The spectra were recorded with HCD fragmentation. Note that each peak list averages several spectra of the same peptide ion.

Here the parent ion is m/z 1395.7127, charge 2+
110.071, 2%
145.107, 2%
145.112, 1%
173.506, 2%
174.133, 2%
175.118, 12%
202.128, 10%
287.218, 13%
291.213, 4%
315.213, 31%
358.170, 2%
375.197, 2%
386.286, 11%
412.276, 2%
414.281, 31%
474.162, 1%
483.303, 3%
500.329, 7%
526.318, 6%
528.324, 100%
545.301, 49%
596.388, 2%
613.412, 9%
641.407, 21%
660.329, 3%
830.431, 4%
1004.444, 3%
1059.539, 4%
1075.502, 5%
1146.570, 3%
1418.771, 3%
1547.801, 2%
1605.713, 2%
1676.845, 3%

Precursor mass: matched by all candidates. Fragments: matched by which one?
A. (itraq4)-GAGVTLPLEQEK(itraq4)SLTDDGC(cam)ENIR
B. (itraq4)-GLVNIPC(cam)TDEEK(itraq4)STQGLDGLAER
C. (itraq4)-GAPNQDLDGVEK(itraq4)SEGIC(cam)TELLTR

B fits best. Totals of matched b and y ions: 2 for A, 16 for B and 2 for C.

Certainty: confident
Peak annotations:
cleaved tag: 145.107
a1: 174.133
y1: 175.118
b1: 202.128
a2: 287.218
b2: 315.213
y3-NH3: 358.170
y3: 375.197
a3: 386.286
b3: 414.281
internal PC(cam)TD: 474.162
a4: 500.329
b4: 528.324
y5: 545.301
a5: 613.412
b5: 641.407
y6: 660.329
y8: 830.431
y10: 1059.539
y18++: 1075.502
y11: 1146.570
y12: 1418.771
y13: 1547.801
y14: 1676.845